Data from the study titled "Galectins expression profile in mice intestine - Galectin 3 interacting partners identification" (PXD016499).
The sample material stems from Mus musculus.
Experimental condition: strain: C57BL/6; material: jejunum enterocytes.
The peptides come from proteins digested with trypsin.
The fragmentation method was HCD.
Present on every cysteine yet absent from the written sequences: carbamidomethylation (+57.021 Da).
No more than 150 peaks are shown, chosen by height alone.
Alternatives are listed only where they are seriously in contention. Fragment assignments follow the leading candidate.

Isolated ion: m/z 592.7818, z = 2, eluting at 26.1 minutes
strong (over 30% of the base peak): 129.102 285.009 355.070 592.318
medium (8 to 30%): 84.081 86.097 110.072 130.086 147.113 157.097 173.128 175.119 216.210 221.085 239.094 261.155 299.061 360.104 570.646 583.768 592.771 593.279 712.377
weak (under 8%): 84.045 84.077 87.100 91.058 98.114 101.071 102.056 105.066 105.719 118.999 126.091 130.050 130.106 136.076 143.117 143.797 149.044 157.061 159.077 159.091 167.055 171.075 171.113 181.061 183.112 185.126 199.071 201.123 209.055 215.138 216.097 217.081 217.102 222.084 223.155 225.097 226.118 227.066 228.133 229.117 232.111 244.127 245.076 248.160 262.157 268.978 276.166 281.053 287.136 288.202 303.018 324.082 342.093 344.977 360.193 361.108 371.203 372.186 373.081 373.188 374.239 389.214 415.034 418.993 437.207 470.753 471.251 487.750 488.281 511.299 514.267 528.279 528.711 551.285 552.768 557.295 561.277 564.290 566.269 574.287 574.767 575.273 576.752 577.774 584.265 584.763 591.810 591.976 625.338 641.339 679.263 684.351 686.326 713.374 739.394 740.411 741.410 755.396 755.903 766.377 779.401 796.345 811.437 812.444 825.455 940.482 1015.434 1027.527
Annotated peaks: 147.11 = y1 +K; 261.16 = y2 +N; 389.21 = y3 +Q; 488.28 = y4 +V; 625.34 = y5 +H; 712.38 = y6 +S; 825.46 = y7 +L; 940.48 = y8 +D; 1027.53 = y9 +S; 514.27 = y9(2+); 245.08 = b2 +[+27.9949]-ES; 360.10 = b3 +D; 796.35 = b7; 129.10 = y1-18; 130.09 = y1-17; 244.13 = y2-17; 371.20 = y3-18; 372.19 = y3-17; 227.07 = b2-18; 342.09 = b3-18; 679.26 = b6-18; 130.05 = a1; 217.08 = a2; 583.77 = parent-18(2+); 84.05 = imm(E-18); 84.08 = imm(K-17); 86.10 = imm(L/I); 101.07 = imm(Q); 102.06 = imm(E); 110.07 = imm(H); 87.10 = imm(L/I) 13C; 130.11 = y1-18 13C; 262.16 = y2 13C; 361.11 = b3 13C; 373.19 = y3-17 13C; 584.27 = parent-18(2+) 13C; 584.76 = parent-18(2+) 13C2
Suggested sequence: [+27.9949]-ESDLSHVQNK
Match probability: 0.80
Not ruled out: ES[+27.9949]DLSHVQNK (0.10)
The fragments leave the site open.
Organism: Mus musculus; Observed mass: 1183.549 Da